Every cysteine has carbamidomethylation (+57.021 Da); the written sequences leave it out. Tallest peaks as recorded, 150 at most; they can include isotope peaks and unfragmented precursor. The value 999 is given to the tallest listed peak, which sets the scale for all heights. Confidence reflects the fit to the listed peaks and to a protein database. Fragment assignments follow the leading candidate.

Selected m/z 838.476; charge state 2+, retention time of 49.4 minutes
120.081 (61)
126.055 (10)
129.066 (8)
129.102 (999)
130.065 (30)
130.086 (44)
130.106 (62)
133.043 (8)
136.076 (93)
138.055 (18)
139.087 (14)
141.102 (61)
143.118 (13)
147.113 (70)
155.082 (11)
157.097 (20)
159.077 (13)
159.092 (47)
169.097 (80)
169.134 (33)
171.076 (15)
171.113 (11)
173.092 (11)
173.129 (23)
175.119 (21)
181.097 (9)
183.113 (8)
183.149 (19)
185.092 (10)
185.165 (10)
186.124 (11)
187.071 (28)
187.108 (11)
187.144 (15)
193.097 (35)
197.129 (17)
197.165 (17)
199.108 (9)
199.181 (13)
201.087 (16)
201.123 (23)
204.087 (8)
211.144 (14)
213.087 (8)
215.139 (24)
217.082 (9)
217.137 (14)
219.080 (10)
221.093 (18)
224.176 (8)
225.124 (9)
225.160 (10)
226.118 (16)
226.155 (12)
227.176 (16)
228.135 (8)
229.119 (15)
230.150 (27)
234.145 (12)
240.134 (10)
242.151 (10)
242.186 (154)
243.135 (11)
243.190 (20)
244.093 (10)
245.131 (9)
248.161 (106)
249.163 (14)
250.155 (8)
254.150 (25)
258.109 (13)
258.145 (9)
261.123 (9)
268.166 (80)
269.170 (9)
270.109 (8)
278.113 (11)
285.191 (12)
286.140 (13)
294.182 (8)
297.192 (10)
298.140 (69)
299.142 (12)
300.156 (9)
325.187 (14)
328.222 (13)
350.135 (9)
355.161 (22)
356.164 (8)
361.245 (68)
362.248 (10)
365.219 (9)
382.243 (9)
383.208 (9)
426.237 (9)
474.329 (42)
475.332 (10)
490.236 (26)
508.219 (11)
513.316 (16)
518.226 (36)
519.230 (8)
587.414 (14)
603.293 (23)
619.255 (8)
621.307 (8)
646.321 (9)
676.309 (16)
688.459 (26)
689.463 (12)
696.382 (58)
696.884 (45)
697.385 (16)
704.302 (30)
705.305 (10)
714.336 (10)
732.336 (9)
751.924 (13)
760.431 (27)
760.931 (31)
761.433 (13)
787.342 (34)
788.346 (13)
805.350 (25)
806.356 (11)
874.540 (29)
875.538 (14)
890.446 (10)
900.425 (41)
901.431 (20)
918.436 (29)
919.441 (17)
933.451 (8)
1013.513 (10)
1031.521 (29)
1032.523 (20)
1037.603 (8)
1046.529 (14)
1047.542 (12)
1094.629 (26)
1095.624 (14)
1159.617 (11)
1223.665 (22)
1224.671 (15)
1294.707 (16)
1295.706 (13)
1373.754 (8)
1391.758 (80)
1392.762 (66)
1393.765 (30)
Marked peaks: 147.113 is y1, 248.161 is y2, 361.245 is y3, 474.329 is y4, 587.414 is y5, 688.459 is y6, 874.540 is y7, 1037.603 is y8, 1094.629 is y9, 1223.665 is y10, 1294.707 is y11, 1391.758 is y12, 696.382 is y12^2+, 760.431 is y13^2+, 157.097 is b1, 285.191 is b2, 382.243 is b3, 130.086 is y1-17, 230.150 is y2-18, 1373.754 is y12-18, 751.924 is y13-17^2+, 268.166 is b2-17, 365.219 is b3-17, 129.102 is a1, 141.102 is internal-PA-28, 159.077 is internal-EG-28, 169.097 is internal-PA, 173.092 is internal-AE-28, 187.071 is internal-EG, 187.144 is internal-TI-28, 193.097 is internal-GY-28, 197.129 is internal-TI-18, 199.181 is internal-II-28, 201.087 is internal-AE, 215.139 is internal-TI, 221.093 is internal-GY, 226.155 is internal-KP, 227.176 is internal-II, 258.109 is internal-AEG, 297.192 is internal-KPA, 298.140 is internal-PAE, 328.222 is internal-TII, 350.135 is internal-EGY, 355.161 is internal-PAEG, 426.237 is internal-KPAE, 508.219 is internal-GYWT, 518.226 is internal-PAEGY, 704.302 is internal-PAEGYW, 136.076 is Imm-Y, 159.092 is Imm-W, 130.106 is a1 isotope, 249.163 is y2 isotope, 269.170 is b2-17 isotope, 299.142 is internal-PAE isotope, 356.164 is internal-PAEG isotope, 362.248 is y3 isotope, 475.332 is y4 isotope, 519.230 is internal-PAEGY isotope, 689.463 is y6 isotope, 696.884 is y12^2+ isotope, 697.385 is y12^2+ 2nd isotope, 705.305 is internal-PAEGYW isotope, 760.931 is y13^2+ isotope, 761.433 is y13^2+ 2nd isotope, 875.538 is y7 isotope, 1095.624 is y9 isotope, 1224.671 is y10 isotope, 1295.706 is y11 isotope, 1392.762 is y12 isotope, 1393.765 is y12 2nd isotope
Peptide matches:
1. (+43.01)-LKPAEGYWTIILTK (90%)
Mods: carbamylation on the N-terminus; Calculated monoisotopic mass: 1674.9345 Da; Observed mass: 1674.937 Da

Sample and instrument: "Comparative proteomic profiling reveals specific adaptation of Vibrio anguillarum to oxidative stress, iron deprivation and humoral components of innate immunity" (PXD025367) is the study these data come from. The study examines how the fish pathogen Vibrio anguillarum adapts its proteome to conditions mimicking vibriosis: growth phase, oxidative stress, iron limitation and exposure to salmon serum (complement). Cell pellets and secretomes were profiled by label-free proteomics. Sample conditions: organism: Vibrio anguillarum. Proteolysis: trypsin. MS/MS on Q Exactive, fragmentation by HCD.